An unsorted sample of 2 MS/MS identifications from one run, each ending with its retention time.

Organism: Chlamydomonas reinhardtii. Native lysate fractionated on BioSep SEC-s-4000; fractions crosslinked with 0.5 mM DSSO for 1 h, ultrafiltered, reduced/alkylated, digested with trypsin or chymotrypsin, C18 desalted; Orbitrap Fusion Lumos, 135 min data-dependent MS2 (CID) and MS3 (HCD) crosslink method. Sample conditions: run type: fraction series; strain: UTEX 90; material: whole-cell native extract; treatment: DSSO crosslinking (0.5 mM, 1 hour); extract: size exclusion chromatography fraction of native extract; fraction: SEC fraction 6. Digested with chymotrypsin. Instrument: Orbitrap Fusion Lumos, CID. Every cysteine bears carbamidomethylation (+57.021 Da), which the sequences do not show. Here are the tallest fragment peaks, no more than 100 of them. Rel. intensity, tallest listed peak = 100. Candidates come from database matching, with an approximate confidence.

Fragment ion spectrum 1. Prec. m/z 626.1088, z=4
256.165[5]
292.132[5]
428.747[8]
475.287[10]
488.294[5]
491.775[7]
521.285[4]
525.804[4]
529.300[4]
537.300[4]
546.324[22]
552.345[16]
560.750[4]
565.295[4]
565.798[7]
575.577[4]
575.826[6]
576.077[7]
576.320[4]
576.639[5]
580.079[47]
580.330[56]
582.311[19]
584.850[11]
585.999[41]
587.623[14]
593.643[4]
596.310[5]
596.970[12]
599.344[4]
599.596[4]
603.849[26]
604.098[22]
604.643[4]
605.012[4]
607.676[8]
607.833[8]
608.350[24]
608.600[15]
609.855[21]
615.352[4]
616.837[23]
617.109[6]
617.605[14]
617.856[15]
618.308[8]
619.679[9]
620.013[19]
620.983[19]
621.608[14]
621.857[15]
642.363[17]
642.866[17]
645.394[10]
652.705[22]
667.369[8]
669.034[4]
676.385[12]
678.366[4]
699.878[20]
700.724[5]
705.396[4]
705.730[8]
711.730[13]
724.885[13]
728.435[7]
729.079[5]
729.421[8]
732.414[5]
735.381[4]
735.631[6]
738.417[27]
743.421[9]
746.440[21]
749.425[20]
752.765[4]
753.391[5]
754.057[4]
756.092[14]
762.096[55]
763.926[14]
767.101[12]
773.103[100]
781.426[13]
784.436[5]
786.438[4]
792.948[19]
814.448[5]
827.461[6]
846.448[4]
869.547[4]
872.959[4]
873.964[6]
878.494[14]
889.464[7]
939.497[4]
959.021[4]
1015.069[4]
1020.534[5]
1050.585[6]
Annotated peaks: 256.165: b3 | 475.287: y5 | 488.294: y10++ | 521.285: y15+++ | 529.300: y6-NH3 | 546.324: y6 | 552.345: y11++ | 580.079: y22++++ | 580.330: y22++++ 13C | 584.850: b11++ | 585.999: b16+++ | 608.350: y23++++ | 608.600: y23++++ 13C | 609.855: y12++ | 619.679: b17+++ | 620.013: b17+++ 13C | 621.608: precursor-H2O++++ | 621.857: precursor-NH3++++ | 642.363: b12++ | 642.866: b12++ 13C | 645.394: y7 | 652.705: b18+++ | 667.369: y13++ | 669.034: y19+++ | 676.385: b19+++ | 699.878: b13++ | 705.396: b20+++ | 705.730: b20+++ 13C | 711.730: y20+++ | 724.885: y14++ | 728.435: y8-H2O | 729.421: y8-NH3 | 738.417: b21+++ | 746.440: y8 | 749.425: y21+++ | 762.096: b22+++ | 763.926: b14++ | 773.103: y22+++ | 781.426: y15++ | 814.448: b15++ | 878.494: b16++ | 889.464: y17++
Proposed peptide: AIAIKKVSELDDDKTKTVASVAKA [99%]
Elution time: 30.8 minutes

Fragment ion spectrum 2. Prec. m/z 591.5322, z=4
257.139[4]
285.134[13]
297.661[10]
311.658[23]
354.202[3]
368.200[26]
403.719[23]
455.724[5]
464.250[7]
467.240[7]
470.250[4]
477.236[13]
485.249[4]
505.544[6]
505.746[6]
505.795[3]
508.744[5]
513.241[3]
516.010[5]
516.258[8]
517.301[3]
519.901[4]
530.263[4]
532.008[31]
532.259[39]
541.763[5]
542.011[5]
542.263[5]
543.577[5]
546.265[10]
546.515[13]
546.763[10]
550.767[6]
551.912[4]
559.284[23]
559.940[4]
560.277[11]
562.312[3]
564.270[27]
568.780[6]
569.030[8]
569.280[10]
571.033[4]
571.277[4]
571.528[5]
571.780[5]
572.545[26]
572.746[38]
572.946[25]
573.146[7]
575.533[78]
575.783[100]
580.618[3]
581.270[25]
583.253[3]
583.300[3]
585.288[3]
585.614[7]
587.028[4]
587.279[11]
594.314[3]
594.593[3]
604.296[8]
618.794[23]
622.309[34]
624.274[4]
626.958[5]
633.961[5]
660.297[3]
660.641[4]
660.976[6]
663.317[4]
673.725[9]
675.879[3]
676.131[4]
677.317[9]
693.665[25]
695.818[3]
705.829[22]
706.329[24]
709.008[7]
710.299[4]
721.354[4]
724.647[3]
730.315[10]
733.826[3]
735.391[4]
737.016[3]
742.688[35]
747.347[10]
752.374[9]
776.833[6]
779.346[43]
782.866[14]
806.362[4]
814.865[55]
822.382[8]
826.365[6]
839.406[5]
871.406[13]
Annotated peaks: 257.139: a2 | 285.134: b2 | 311.658: b5++ | 368.200: b6++ | 403.719: b7++ | 464.250: y4 | 467.240: b4-H2O | 477.236: b8++ | 485.249: b4 | 505.746: b9++ | 519.901: y13+++ | 543.577: y14+++ | 564.270: y9++ | 575.533: precursor-CH4SO++++ | 575.783: precursor-CH4SO++++ 13C | 580.618: b15+++ | 581.270: y15+++ | 587.028: precursor-H2O++++ | 587.279: precursor-NH3++++ | 594.314: a5 | 604.296: b5-H2O | 618.794: b11++ | 622.309: b5 | 624.274: y5 | 626.958: y16+++ | 633.961: b16+++ | 660.641: y17+++ | 660.976: y17+++ 13C | 677.317: y11++ | 693.665: y18+++ | 705.829: y12++ | 706.329: y12++ 13C | 709.008: b18+++ | 735.391: b6 | 742.688: y19+++ | 747.347: y13-CH4SO++ | 752.374: y6 | 779.346: y13++ | 782.866: y14-CH4SO++ | 814.865: y14++ | 839.406: y15-CH4SO++ | 871.406: y15++
Proposed peptide: HFVTHLAM[+15.9949]GPESCKKCPKGY [99%]
Elution time: 18.2 minutes